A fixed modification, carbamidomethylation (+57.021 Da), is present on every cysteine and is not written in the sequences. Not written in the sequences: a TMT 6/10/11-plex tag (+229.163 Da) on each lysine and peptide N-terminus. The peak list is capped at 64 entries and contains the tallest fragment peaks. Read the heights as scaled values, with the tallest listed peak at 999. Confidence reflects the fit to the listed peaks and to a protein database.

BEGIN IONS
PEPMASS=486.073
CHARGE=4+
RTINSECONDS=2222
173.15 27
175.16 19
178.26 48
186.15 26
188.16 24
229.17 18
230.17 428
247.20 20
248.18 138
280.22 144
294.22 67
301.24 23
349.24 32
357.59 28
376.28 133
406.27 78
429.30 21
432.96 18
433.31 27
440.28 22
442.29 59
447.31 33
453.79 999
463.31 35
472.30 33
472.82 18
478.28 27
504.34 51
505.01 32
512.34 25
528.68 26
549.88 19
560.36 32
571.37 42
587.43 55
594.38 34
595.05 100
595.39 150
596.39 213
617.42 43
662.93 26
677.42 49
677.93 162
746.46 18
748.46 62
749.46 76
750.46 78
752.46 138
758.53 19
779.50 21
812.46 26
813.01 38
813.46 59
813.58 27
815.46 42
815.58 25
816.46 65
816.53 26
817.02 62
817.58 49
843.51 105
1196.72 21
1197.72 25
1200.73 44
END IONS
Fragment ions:
- 230.17: intact tag
- 677.93: y8(2+)
- 376.28: y1
- 843.51: y5
- 294.22: b1(2+)
- 442.29: b6(3+)
- 587.43: b1
- 504.34: y2
- 617.42: y3
- 662.93: b6(2+)
- 549.88: b4(2+)
- 746.46: y4
Hits:
1) KPGKPEIQK (99%)
Elemental formula: C78[13C]16H161N17[15N]4O21; Monoisotopic mass: 1940.2594 Da; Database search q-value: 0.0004

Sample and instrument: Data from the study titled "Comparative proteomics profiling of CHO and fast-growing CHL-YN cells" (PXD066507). Organism of origin: Cricetulus griseus. Recorded for this sample: tmt channels: CHO-K1-IgG cells, CHL-YN-IgG cells, lung tissue (triplicates); fraction: 24. The protein sample was treated with trypsin for digestion. Spectra from Orbitrap Fusion Lumos, fragmentation method HCD.